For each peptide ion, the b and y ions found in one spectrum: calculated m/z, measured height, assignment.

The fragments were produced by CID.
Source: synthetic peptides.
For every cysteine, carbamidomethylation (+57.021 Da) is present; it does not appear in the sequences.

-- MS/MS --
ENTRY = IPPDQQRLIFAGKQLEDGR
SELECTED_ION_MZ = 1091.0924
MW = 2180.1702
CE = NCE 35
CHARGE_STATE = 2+
# Peak m/z | Int. | Annotation
1950.04 | 0.340 | b17
1873.99 | 0.030 | y16
1835.02 | 0.050 | b16
1592.89 | 0.010 | b14
1464.83 | 0.050 | b13
1346.74 | 0.070 | y12
1336.74 | 0.020 | b12
1279.72 | 0.030 | b11
1233.66 | 0.050 | y11
1208.68 | 0.030 | b10
1120.57 | 0.060 | y10
1061.61 | 0.120 | b9
1034.55 | 0.140 | y18^2+
1004.04 | 0.020 | b18^2+
986.02 | 0.320 | y17^2+
975.53 | 0.030 | b17^2+
973.51 | 0.050 | y9
948.53 | 0.040 | b8
937.50 | 0.050 | y16^2+
902.47 | 0.050 | y8
879.98 | 1.000 | y15^2+
853.49 | 0.030 | b15^2+
845.45 | 0.020 | y7
835.44 | 0.040 | b7
815.95 | 0.020 | y14^2+
796.95 | 0.020 | b14^2+
717.35 | 0.020 | y6
589.29 | 0.020 | y5
347.17 | 0.030 | y3

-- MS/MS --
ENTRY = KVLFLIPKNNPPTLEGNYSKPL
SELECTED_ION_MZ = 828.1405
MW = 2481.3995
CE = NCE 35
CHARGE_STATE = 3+
# Peak m/z | Int. | Annotation
1768.92 | 0.010 | y16
1315.69 | 0.080 | y12
1218.64 | 0.080 | y11
1177.66 | 0.290 | y21^2+
1167.72 | 0.150 | b10
1127.63 | 1.000 | b20^2+
1121.58 | 0.030 | y10
1071.58 | 0.210 | y19^2+
1063.59 | 0.270 | b19^2+
1053.68 | 0.020 | b9
1020.54 | 0.160 | y9
998.05 | 0.240 | y18^2+
941.51 | 0.220 | y17^2+
939.64 | 0.040 | b8
938.54 | 0.050 | b17^2+
907.45 | 0.070 | y8
884.97 | 0.660 | y16^2+
881.52 | 0.010 | b16^2+
853.01 | 0.070 | b15^2+
811.54 | 0.060 | b7
788.48 | 0.020 | b14^2+
778.41 | 0.120 | y7
772.39 | 0.050 | y14^2+
731.94 | 0.040 | b13^2+
721.39 | 0.010 | y6
715.37 | 0.260 | y13^2+
714.49 | 0.510 | b6
681.42 | 0.020 | b12^2+
658.35 | 0.280 | y12^2+
632.89 | 0.040 | b11^2+
609.82 | 0.010 | y11^2+
607.34 | 0.020 | y5
601.41 | 0.110 | b5
584.37 | 0.060 | b10^2+
488.32 | 0.060 | b4
470.32 | 0.020 | b8^2+
454.23 | 0.030 | y8^2+
444.28 | 0.010 | y4
357.25 | 0.020 | y3
341.25 | 0.020 | b3

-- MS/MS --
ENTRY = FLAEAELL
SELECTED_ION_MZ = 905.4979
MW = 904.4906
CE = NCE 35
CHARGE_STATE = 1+
# Peak m/z | Int. | Annotation
774.40 | 1.000 | b7
758.43 | 0.020 | y7
661.32 | 0.380 | b6
645.35 | 0.100 | y6
574.31 | 0.080 | y5
532.28 | 0.070 | b5
461.24 | 0.060 | b4
445.27 | 0.010 | y4

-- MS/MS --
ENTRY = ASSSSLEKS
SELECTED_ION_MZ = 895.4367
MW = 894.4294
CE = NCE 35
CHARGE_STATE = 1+
# Peak m/z | Int. | Annotation
824.40 | 0.061 | y8
790.39 | 1.000 | b8
737.37 | 0.515 | y7
662.30 | 0.955 | b7
650.34 | 0.167 | y6
563.30 | 0.394 | y5
533.26 | 0.227 | b6
476.27 | 0.182 | y4
420.17 | 0.045 | b5
363.19 | 0.182 | y3
333.14 | 0.015 | b4

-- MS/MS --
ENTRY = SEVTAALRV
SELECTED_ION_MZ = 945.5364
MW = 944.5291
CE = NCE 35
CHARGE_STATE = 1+
# Peak m/z | Int. | Annotation
858.50 | 0.010 | y8
828.46 | 0.430 | b8
729.46 | 1.000 | y7
672.36 | 0.050 | b7
630.39 | 0.190 | y6
559.27 | 0.080 | b6
529.35 | 0.040 | y5
488.24 | 0.030 | b5
458.31 | 0.030 | y4
417.20 | 0.010 | b4
387.27 | 0.020 | y3
316.15 | 0.020 | b3

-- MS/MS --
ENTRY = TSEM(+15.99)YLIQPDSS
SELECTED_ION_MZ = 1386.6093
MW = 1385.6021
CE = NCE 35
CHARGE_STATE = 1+
# Peak m/z | Int. | Annotation
1281.57 | 0.121 | b11
1198.53 | 0.030 | y10
1194.53 | 0.061 | b10
1079.51 | 0.061 | b9
1069.49 | 0.091 | y9
982.46 | 1.000 | b8
922.45 | 0.061 | y8
854.40 | 0.636 | b7
759.39 | 0.061 | y7
741.31 | 0.364 | b6
646.30 | 0.151 | y6
628.23 | 0.061 | b5
533.22 | 0.515 | y5
465.16 | 0.030 | b4
405.16 | 0.061 | y4

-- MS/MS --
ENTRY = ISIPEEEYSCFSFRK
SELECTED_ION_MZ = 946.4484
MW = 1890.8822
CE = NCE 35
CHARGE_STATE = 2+
# Peak m/z | Int. | Annotation
1578.69 | 0.120 | y12
1481.64 | 0.010 | y11
1352.59 | 0.030 | y10
1223.55 | 0.040 | y9
1094.51 | 0.060 | y8
931.45 | 0.060 | y7
889.91 | 0.040 | y14^2+
873.40 | 0.010 | b14^2+
846.39 | 0.150 | y13^2+
844.41 | 0.030 | y6
789.85 | 1.000 | y12^2+
684.38 | 0.020 | y5
676.80 | 0.040 | y10^2+
537.31 | 0.020 | y4

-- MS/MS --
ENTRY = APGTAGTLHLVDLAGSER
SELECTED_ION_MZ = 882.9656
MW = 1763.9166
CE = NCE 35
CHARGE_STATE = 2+
# Peak m/z | Int. | Annotation
1693.89 | 0.010 | y17
1596.83 | 0.060 | y16
1590.81 | 0.050 | b17
1438.76 | 0.100 | y14
1374.74 | 0.030 | b15
1367.73 | 0.270 | y13
1317.72 | 0.050 | b14
1310.71 | 0.160 | y12
1246.68 | 0.090 | b13
1209.66 | 0.240 | y11
1133.59 | 0.490 | b12
1096.57 | 0.740 | y10
1018.57 | 0.130 | b11
959.52 | 0.510 | y9
919.50 | 0.110 | b10
847.45 | 0.570 | y17^2+
846.43 | 0.410 | y8
806.42 | 0.240 | b9
798.92 | 1.000 | y16^2+
795.91 | 0.050 | b17^2+
770.41 | 0.300 | y15^2+
747.36 | 0.310 | y7
719.89 | 0.190 | y14^2+
687.87 | 0.090 | b15^2+
684.37 | 0.220 | y13^2+
659.36 | 0.020 | b14^2+
632.34 | 0.910 | y6
605.33 | 0.020 | y11^2+
567.30 | 0.020 | b12^2+
556.27 | 0.040 | b7
548.79 | 0.090 | y10^2+
519.25 | 0.150 | y5
509.79 | 0.060 | b11^2+
480.26 | 0.030 | y9^2+
460.25 | 0.020 | b10^2+
455.22 | 0.040 | b6
448.22 | 0.130 | y4
403.71 | 0.030 | b9^2+
398.20 | 0.050 | b5
391.19 | 0.100 | y3
327.17 | 0.010 | b4
304.16 | 0.050 | y2

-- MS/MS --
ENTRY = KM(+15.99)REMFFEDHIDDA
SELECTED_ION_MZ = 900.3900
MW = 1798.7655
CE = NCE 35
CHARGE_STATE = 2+
# Peak m/z | Int. | Annotation
1524.64 | 0.020 | y12
1368.54 | 0.020 | y11
1367.59 | 0.020 | b10
1239.50 | 0.040 | y10
1230.53 | 0.400 | b9
1115.50 | 0.110 | b8
1108.46 | 0.060 | y9
986.46 | 0.060 | b7
961.39 | 0.080 | y8
855.87 | 1.000 | b13^2+
839.39 | 0.070 | b6
836.34 | 0.230 | y13^2+
814.32 | 0.090 | y7
798.35 | 0.610 | b12^2+
762.82 | 0.020 | y12^2+
740.84 | 0.270 | b11^2+
692.32 | 0.040 | b5
685.28 | 0.110 | y6
684.30 | 0.170 | b10^2+
615.77 | 0.020 | b9^2+
570.25 | 0.340 | y5
561.28 | 0.020 | b4
481.20 | 0.050 | y8^2+
433.19 | 0.010 | y4
432.24 | 0.010 | b3

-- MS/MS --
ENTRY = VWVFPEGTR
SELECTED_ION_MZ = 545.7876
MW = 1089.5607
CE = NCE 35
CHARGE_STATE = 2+
# Peak m/z | Int. | Annotation
991.50 | 0.010 | y8
815.41 | 0.010 | b7
805.42 | 1.000 | y7
758.39 | 0.010 | b6
706.35 | 0.890 | y6
629.34 | 0.030 | b5
559.28 | 0.660 | y5
532.29 | 0.210 | b4
496.25 | 0.120 | y8^2+
462.23 | 0.020 | y4
403.21 | 0.010 | y7^2+
385.22 | 0.430 | b3
333.19 | 0.020 | y3
286.15 | 0.860 | b2

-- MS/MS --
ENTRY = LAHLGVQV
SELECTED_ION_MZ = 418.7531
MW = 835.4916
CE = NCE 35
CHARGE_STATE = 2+
# Peak m/z | Int. | Annotation
719.42 | 0.450 | b7
652.38 | 0.010 | y6
591.36 | 0.230 | b6
515.32 | 0.020 | y5
492.29 | 0.010 | b5
435.27 | 0.040 | b4
402.23 | 0.040 | y4
360.21 | 1.000 | b7^2+
345.21 | 0.010 | y3
322.19 | 0.030 | b3
246.14 | 0.080 | y2

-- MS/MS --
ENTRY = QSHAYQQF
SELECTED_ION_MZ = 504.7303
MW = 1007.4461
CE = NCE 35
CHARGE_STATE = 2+
# Peak m/z | Int. | Annotation
843.37 | 0.270 | b7
793.36 | 0.010 | y6
715.32 | 0.370 | b6
656.30 | 0.020 | y5
587.26 | 0.150 | b5
585.27 | 0.030 | y4
440.70 | 0.010 | y7^2+
424.19 | 0.050 | b4
422.20 | 1.000 | y3
397.19 | 0.020 | y6^2+
358.16 | 0.160 | b6^2+
353.16 | 0.020 | b3
294.14 | 0.160 | y2
166.09 | 0.140 | y1

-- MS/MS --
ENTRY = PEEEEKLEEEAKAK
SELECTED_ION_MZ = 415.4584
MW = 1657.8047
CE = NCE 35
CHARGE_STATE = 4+
# Peak m/z | Int. | Annotation
804.41 | 0.028 | y7
742.33 | 0.083 | b6
716.86 | 0.028 | y12^2+
675.37 | 0.194 | y6
657.29 | 0.111 | b11^2+
652.34 | 0.083 | y11^2+
621.77 | 0.222 | b10^2+
614.23 | 0.250 | b5
587.82 | 0.111 | y10^2+
557.25 | 0.333 | b9^2+
546.32 | 0.194 | y5
523.30 | 0.139 | y9^2+
521.26 | 0.194 | y13^3+
504.91 | 0.194 | b13^3+
492.73 | 0.333 | b8^2+
485.19 | 0.694 | b4
481.23 | 0.056 | b12^3+
478.24 | 0.222 | y12^3+
459.25 | 0.556 | y8^2+
435.23 | 0.056 | y11^3+
428.21 | 0.083 | b7^2+
402.71 | 0.306 | y7^2+
392.22 | 1.000 | y10^3+
371.67 | 0.194 | b6^2+
356.15 | 0.250 | b3
349.20 | 0.194 | y9^3+
346.24 | 0.222 | y3
338.19 | 0.139 | y6^2+
306.50 | 0.167 | y8^3+
273.67 | 0.056 | y5^2+
227.10 | 0.278 | b2
225.79 | 0.028 | y6^3+
218.15 | 0.278 | y2
209.14 | 1.000 | y4^2+
182.78 | 0.056 | y5^3+
147.11 | 0.056 | y1